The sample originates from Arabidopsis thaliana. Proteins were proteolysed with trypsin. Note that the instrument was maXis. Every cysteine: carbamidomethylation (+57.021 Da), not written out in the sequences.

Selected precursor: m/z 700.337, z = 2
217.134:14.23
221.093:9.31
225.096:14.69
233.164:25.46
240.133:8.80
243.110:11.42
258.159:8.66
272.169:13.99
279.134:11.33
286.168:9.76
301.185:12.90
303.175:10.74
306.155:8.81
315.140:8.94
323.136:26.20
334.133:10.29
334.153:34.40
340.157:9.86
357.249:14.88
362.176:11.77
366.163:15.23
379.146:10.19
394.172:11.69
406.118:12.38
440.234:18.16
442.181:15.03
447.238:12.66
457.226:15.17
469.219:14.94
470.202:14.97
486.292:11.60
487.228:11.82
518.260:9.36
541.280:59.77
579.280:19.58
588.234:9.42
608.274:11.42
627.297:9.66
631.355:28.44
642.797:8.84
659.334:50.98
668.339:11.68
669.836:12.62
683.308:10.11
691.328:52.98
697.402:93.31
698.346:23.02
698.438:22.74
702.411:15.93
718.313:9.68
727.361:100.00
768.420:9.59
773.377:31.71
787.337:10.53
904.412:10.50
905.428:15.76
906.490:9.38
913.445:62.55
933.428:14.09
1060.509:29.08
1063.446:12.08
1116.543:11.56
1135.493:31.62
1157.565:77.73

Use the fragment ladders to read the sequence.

The 2+ precursor ion, m/z 700.337, has neutral mass 1398.659 Da.

The y ladder begins at 19.018 (water plus a proton) and is read from the C-terminus:
y2 303.175: +284.157 = a gap (could be Q + R, in either order)
y3 440.234: +137.059 = H
y4 541.280: +101.046 = T
y5 727.361: +186.081 = W
y6 913.445: +186.084 = W
y7 1060.509: +147.064 = F
y8 1157.565: +97.056 = P
Intact peptide (MH+) less the final y ion: 242.10 = a gap (could be N + Q, in either order)

The b ions, taken from the N-terminus, build up from a proton (1.007):
b2 243.110: +242.103 = a gap (could be N + Q, in either order)
b3 340.157: +97.047 = P
b4 487.228: +147.071 = F

So far the sequence reads [242.103 Da]PFWWTH[284.157 Da], with masses in place of the unread parts.

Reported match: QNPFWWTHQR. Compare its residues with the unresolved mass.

QN weighs 242.102, for the gap of 242.103.
QR weighs 284.160, for the gap of 284.157.
The whole peptide comes to 1398.658 Da, against 1398.659 measured.

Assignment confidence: 99%
Labelled peaks: 225.10 (b2-H2O+); 243.11 (b2+); 303.18 (y2+); 323.14 (b3-NH3+); 334.15 (int(FW)); 340.16 (b3+); 440.23 (y3+); 457.23 (y6++); 469.22 (b4-H2O+); 470.20 (b4-NH3+); 487.23 (b4+); 541.28 (y4+); 579.28 (y8++); 627.30 (y9-H2O++); 691.33 (p-H2O++); 727.36 (y5+); 913.45 (y6+); 1060.51 (y7+); 1157.57 (y8+)